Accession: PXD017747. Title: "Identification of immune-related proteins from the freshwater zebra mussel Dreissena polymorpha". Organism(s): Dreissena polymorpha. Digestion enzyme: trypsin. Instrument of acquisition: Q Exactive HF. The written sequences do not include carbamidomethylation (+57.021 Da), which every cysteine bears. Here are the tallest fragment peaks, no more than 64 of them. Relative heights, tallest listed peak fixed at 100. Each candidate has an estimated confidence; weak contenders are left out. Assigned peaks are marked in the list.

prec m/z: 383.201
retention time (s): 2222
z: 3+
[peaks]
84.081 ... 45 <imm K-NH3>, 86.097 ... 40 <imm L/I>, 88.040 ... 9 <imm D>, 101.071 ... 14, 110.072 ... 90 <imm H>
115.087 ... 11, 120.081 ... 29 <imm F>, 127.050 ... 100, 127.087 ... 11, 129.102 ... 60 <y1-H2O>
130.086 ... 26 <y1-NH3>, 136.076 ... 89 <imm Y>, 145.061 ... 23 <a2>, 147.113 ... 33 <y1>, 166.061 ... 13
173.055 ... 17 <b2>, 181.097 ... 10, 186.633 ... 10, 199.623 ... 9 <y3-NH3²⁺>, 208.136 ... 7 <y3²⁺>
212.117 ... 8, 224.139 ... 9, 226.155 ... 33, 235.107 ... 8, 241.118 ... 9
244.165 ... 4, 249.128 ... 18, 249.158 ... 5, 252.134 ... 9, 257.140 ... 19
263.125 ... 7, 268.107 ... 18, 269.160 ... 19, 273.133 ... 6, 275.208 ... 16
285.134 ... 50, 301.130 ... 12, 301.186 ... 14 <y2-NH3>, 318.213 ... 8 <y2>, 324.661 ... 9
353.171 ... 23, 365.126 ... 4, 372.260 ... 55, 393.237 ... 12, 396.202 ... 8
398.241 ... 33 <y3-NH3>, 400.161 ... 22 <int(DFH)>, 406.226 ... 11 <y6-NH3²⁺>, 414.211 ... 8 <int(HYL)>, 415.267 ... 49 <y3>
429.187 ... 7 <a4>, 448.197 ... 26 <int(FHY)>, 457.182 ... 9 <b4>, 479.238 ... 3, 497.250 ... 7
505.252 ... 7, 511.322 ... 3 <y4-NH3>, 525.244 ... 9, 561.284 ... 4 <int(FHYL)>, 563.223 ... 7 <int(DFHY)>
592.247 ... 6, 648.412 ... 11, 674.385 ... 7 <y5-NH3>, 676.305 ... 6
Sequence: GDFHYLPK[+43.0058]K
Probability: 90%
Mods: carbamylation on K8; Theoretical neutral mass: 1146.5822 Da; Explained intensity: 54%; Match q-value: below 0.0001; Taxon: Dreissena polymorpha